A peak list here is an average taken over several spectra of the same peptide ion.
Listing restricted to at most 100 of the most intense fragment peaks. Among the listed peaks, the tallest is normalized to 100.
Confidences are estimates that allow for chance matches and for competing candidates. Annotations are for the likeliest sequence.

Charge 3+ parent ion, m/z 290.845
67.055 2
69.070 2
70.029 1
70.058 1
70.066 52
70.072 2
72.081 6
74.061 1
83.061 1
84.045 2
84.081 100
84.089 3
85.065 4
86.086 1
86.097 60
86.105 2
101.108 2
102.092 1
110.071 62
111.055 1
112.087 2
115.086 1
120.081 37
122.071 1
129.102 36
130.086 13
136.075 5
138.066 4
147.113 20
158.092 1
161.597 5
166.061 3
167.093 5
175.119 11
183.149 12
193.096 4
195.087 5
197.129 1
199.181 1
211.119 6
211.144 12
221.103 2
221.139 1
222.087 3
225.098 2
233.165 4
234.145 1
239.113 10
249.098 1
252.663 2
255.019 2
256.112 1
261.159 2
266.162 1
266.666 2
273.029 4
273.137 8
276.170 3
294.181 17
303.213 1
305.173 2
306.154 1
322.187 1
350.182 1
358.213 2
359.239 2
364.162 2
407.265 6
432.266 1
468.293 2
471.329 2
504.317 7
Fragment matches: y1+ +K at 147.113; y1++ at 74.061; y2+ +F at 294.181; y3+ +L at 407.265; y4+ +P at 504.317; y4++ at 252.663; y1-H2O+ at 129.102; y1-NH3+ at 130.086; y2-H2O+ at 276.170; b3-NH3+ at 350.182; a1+ at 101.108; internal PL-CO at 183.149; internal TH-CO at 211.119; internal PL at 211.144; internal TH-H2O at 221.103; internal LF-CO at 233.165; internal TH at 239.113; internal LF at 261.159; internal PLF at 358.213; imm. P at 70.066; imm. K-NH3 at 84.081; imm. L/I at 86.097; imm. H at 110.071; imm. F at 120.081
Peptide call: KTHPLFK
Confidence: very high, 98%
Modified residues: none
Intensity explained: 79%
Bond coverage: 4 of 6
From protein: Cytochrome b (Mt-Cyb, P00158)
Order taken from the database: K1-H3

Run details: The material is from Mus musculus. Ion dissociation was performed by HCD.